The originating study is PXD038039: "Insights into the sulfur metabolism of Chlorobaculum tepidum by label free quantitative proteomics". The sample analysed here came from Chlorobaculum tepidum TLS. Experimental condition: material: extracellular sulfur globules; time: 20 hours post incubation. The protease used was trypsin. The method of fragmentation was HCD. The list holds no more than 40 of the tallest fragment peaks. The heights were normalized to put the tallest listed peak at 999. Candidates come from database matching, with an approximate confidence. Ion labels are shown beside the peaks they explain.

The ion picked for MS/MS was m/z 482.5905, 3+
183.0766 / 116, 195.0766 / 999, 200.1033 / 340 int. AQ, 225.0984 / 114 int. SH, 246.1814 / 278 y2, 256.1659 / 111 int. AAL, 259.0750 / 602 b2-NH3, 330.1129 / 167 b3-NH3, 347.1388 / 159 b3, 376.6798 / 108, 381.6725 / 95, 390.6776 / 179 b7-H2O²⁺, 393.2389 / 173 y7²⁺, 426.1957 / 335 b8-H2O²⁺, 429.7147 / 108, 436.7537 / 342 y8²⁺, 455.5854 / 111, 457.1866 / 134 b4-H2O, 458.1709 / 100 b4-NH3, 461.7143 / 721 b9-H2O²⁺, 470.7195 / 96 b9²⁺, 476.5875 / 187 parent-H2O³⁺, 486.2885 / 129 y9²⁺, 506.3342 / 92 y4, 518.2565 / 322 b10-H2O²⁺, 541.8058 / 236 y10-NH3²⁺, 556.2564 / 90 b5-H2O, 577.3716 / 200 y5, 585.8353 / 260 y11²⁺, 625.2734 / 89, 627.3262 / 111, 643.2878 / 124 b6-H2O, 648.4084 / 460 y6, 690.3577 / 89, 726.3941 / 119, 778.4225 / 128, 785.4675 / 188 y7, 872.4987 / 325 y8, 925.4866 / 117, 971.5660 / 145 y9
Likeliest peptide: QM[Oxidation]AQVSHAALFVK [0.99]
Precursor error: +0.0 ppm
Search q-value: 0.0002
Source protein: Adhesion protein, putative (CT2106, Q8KAQ0)
Taxon: Chlorobaculum tepidum
Measured neutral mass: 1444.750 Da
Order not shown by the fragments: Q1-M2, L10-F11, V12-K13